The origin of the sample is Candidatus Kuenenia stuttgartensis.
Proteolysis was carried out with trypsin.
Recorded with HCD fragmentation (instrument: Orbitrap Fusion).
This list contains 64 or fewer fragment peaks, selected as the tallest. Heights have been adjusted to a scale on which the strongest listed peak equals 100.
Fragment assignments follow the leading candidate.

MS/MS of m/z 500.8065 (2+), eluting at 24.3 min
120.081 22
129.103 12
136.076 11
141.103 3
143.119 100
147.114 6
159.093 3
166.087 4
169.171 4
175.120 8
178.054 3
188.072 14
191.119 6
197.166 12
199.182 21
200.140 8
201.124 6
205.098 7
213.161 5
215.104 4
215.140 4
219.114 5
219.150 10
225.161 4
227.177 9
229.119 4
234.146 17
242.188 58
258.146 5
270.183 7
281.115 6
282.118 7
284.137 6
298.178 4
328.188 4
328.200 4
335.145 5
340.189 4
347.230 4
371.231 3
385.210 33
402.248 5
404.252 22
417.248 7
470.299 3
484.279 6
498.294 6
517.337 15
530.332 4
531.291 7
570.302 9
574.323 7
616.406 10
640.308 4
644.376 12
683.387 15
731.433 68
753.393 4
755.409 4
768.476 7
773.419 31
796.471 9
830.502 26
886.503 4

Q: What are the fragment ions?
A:
m/z 147.114: y1 +K
m/z 234.146: y2 +S
m/z 347.230: y3 +I
m/z 404.252: y4 +G
m/z 517.337: y5 +I
m/z 616.406: y6 +V
m/z 731.433: y7 +D
m/z 830.502: y8 +V
m/z 270.183: b2 +[Carbamidomethyl]-LV
m/z 385.210: b3 +D
m/z 484.279: b4 +V
m/z 129.103: y1-H2O
m/z 143.119: a1
m/z 242.188: a2
m/z 201.124: int IS
m/z 213.161: int VI
m/z 215.104: int VD
m/z 258.146: int GIS
m/z 328.188: int DVI
m/z 371.231: int IGIS

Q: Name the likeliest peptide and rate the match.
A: [Carbamidomethyl]-LVDVIGISK
ID confidence: good

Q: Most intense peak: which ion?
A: m/z 143.119 corresponds to a1, i.e. the first residue (L), charge 1+, minus CO.